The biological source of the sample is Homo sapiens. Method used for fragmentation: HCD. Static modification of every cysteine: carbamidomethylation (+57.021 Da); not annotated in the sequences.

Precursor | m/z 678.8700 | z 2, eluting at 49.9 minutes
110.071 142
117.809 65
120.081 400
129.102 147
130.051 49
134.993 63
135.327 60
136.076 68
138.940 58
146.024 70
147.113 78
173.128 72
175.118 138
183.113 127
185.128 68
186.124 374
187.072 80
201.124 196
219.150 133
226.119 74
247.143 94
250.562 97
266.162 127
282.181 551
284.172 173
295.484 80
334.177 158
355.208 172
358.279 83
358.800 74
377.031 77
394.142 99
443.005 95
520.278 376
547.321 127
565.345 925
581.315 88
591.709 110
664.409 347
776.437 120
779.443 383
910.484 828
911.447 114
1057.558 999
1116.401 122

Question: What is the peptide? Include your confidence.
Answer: LSVFMDVPLAHK - firm, 99%

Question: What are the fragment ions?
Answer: 110.07: imm. H; 120.08: imm. F; 129.10: y1-H2O; 147.11: y1; 173.13: a2; 183.11: b2-H2O; 185.13: int(LA); 201.12: b2; 219.15: int(VF-CO); 247.14: int(VF); 266.16: y2-H2O; 282.18: b3-H2O; 284.17: y2; 334.18: int(SVF); 355.21: y3; 394.14: int(FMD); 520.28: y9-H2O(2+); 565.35: y5; 664.41: y6; 779.44: y7; 910.48: y8; 1057.56: y9

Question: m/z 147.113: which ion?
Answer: At m/z 147.113 the ion is y1, which denotes the last residue (K), charge 1+.

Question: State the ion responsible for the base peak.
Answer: m/z 1057.558 = y9; the last 9 residues (FMDVPLAHK), charge 1+.

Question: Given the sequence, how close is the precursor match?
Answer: Calc. m/z 678.8708, error -1.2 ppm.